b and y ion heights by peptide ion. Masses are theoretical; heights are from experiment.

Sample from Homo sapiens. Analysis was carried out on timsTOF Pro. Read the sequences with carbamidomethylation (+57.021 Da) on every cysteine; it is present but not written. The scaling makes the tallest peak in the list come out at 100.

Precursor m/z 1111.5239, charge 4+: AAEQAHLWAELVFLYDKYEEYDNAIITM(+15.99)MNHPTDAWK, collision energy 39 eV
333.192 100 y2
404.229 68 y3
471.220 95 b5
608.279 29 b6
717.357 43 y6
721.363 72 b7
790.417 59 b14++
968.458 61 y8
1099.499 43 y9

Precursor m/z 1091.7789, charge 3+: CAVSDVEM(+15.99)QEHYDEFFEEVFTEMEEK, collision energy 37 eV
331.143 100 b3
405.198 51 y3
418.175 59 b4
533.202 30 b5
536.238 36 y4
571.258 42 y9++
766.329 33 y6
782.847 43 y12++
913.397 27 y7
1180.970 55 b19++

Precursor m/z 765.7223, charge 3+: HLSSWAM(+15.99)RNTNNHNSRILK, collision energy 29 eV
491.283 100 y8++
600.783 55 b10++
657.804 36 b11++
682.331 43 b6
961.943 20 b16++
979.492 44 y16++
981.559 46 y8
1018.485 98 b17++
1079.550 11 y18++
1095.602 34 y9
1200.558 32 b10
1314.601 43 b11

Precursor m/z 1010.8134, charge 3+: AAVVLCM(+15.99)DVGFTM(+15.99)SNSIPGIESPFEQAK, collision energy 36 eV
341.218 95 b4
601.806 100 y11++
806.404 56 y7
926.443 99 y17++
935.447 47 y8
975.464 65 b9
1105.552 84 y10
1135.536 93 y21++
1179.554 70 b11
1202.605 22 y11
1427.637 26 b13

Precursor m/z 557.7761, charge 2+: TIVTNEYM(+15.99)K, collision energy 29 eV
294.148 100 y2
314.207 85 b3
415.255 24 b4
457.212 66 y3
529.298 56 b5
586.254 61 y4
658.341 28 b6
700.297 71 y5
801.345 31 y6
900.413 76 y7

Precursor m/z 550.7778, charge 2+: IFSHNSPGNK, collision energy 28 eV
261.156 100 y2
261.160 99 b2
485.251 68 b4
502.262 85 y5
686.326 64 b6
840.396 73 y8
840.400 60 b8
954.443 63 b9
987.464 32 y9

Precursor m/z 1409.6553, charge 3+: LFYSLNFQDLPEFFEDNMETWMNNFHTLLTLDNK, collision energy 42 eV
352.203 47 y6++
624.339 64 b5
738.382 20 b6
1241.620 23 b10
1550.215 100 y25++

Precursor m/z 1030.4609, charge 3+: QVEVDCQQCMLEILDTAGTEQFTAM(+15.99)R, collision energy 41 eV
357.177 53 b3
393.191 100 y3
641.308 40 y5
672.298 65 y12++
728.840 74 y13++
731.303 26 b6
769.366 53 y6
849.904 46 y15++
859.361 59 b7
898.409 29 y7
999.456 30 y8
1051.981 62 y18++
1056.478 36 y9
1127.515 14 y10
1147.451 14 b9
1278.491 26 b10

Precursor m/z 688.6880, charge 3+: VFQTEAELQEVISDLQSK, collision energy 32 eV
375.203 58 b3
475.287 48 y4
476.250 79 b4
590.314 39 y5
605.293 42 b5
630.346 100 y11++
676.330 24 b6
677.346 57 y6
730.386 57 y13++
790.430 59 y7
805.373 53 b7
889.499 50 y8
918.457 32 b8
982.994 48 y17++
1018.542 38 y9
1146.600 29 y10
1175.558 38 b10
1259.684 14 y11